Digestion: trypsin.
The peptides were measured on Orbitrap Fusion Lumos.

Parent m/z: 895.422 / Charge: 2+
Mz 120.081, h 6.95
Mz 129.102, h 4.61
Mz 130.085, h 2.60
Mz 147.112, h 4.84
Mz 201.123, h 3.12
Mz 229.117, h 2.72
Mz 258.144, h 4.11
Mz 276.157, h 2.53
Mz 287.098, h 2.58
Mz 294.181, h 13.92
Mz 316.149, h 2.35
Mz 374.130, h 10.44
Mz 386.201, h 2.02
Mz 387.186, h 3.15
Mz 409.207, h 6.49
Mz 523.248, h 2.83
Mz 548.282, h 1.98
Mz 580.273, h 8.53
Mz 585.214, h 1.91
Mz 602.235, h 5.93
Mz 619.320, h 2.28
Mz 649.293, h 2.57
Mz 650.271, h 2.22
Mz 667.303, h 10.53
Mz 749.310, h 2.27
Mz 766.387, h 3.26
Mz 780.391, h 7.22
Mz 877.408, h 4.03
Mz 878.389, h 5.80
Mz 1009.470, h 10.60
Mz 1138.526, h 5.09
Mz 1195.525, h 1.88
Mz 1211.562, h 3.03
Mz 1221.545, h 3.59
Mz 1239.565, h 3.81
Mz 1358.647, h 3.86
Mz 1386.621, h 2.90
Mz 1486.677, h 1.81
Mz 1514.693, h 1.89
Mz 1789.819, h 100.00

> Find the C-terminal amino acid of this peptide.
Residue: lysine (K).

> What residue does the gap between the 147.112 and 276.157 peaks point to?
The peaks are 129.045 apart, matching glutamate (E) with residue mass 129.043.

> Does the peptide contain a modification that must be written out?
No.

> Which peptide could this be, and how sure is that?
VRYEAFQDETFQEK
Confidence: 0.99

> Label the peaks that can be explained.
147.112 [y_1], 276.157 [y_2], 548.282 [b_4], 619.320 [b_5], 766.387 [b_6], 1009.470 [b_8], 1138.526 [b_9], 1239.565 [b_10], 1386.621 [b_11], 1514.693 [b_12], 129.102 [y_1-H2O], 130.085 [y_1-NH3], 258.144 [y_2-H2O], 386.201 [y_3-H2O], 387.186 [y_3-NH3], 878.389 [y_7-H2O], 877.408 [b_7-NH3], 1221.545 [b_10-H2O], 1211.562 [a_10], 120.081 [imm F]

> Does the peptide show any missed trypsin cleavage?
Missed cleavages: 1; C-terminal to R2.

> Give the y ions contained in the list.
y1 and y2.

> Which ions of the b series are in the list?
b4, b5, b6, b8, b9, b10, b11 and b12.

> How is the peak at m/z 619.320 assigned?
The ion observed at m/z 619.320 is b_5. It represents the first 5 residues (VRYEA), charge 1+.